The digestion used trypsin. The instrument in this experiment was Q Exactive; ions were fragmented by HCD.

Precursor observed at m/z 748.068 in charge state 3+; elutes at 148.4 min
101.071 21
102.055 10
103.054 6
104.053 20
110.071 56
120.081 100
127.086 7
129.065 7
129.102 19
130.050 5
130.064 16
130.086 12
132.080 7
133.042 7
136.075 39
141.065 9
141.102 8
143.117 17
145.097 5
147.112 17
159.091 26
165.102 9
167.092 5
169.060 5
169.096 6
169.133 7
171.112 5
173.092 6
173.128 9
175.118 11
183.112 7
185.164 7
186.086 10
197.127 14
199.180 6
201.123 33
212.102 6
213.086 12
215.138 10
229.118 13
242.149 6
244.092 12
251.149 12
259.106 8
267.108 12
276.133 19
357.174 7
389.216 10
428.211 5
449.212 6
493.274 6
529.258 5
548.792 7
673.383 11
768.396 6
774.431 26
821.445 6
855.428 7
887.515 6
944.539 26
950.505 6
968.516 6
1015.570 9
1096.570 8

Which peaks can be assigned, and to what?
y1 (147.112); y6 (673.383); y7 (774.431); y8 (887.515); y9 (944.539); y10 (1015.570); b2 (276.133); b3 (389.216); b6 (768.396); b7 (855.428); b8 (968.516); b9 (1096.570); b9^2+ (548.792); y1-H2O (129.102); y1-NH3 (130.086); b2-NH3 (259.106); b8-H2O (950.505); internal AG (129.065); internal GI-CO (143.117); internal TA-CO (145.097); internal GI (171.112); internal TA (173.092); internal SL-CO (173.128); internal SL-H2O (183.112); internal AN (186.086); internal IT-H2O (197.127); internal SL (201.123); internal IT (215.138); internal QI (242.149); internal NE (244.092); internal LH (251.149); internal HE (267.108); internal NEL (357.174); internal ANEL (428.211); internal ILHE (493.274); Imm-Q (101.071); Imm-E (102.055); Imm-M (104.053); Imm-H (110.071); Imm-F (120.081)

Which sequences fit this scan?
FQILHESLQMAGITANELVK
Confidence in the match: confident, 99%